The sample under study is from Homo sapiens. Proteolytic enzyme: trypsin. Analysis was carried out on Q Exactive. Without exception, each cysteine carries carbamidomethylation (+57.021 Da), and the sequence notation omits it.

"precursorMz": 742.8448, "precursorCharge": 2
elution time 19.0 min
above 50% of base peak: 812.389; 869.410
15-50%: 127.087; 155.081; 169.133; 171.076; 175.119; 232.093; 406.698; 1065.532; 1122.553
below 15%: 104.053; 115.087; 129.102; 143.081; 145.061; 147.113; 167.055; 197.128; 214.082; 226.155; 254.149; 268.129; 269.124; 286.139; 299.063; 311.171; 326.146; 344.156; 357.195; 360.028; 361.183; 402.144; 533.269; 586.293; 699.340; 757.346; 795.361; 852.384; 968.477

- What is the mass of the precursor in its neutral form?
  M = (m/z − 1.00728) × 2 = 1483.675 Da.

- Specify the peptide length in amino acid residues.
  Length: 16 residues.

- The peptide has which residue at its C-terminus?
  That is arginine (R).

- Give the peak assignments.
  104.053 is imm(M), 127.087 is int. GP-CO, 143.081 is int. GP[+15.9949]-CO, 145.061 is b2, 155.081 is int. GP, 169.133 is int. PV-CO, 171.076 is int. GP[+15.9949], 175.119 is y1, 197.128 is int. PV, 214.082 is b3-H2O, 232.093 is b3, 254.149 is int. GPV, 268.129 is int. P[+15.9949]GP, 311.171 is int. GPVG, 344.156 is y3-NH3, 361.183 is y3, 402.144 is b5-H2O, 406.698 is y8(2+), 533.269 is y11(2+), 586.293 is y6, 699.340 is y7, 795.361 is y8-NH3, 812.389 is y8, 852.384 is y9-NH3, 869.410 is y9, 968.477 is y10, 1065.532 is y11, 1122.553 is y12

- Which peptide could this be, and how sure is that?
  {"SGSMGPVGP[+15.9949]P[+15.9949]GPAGER": "high"}

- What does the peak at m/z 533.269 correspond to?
  The ion observed at m/z 533.269 is y11(2+). It represents the last 11 residues (PVGPPGPAGER), charge 2+.

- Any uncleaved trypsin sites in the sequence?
  Missed sites: 0.

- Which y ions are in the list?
  y1, y3, y6, y7, y8, y9, y10, y11 and y12.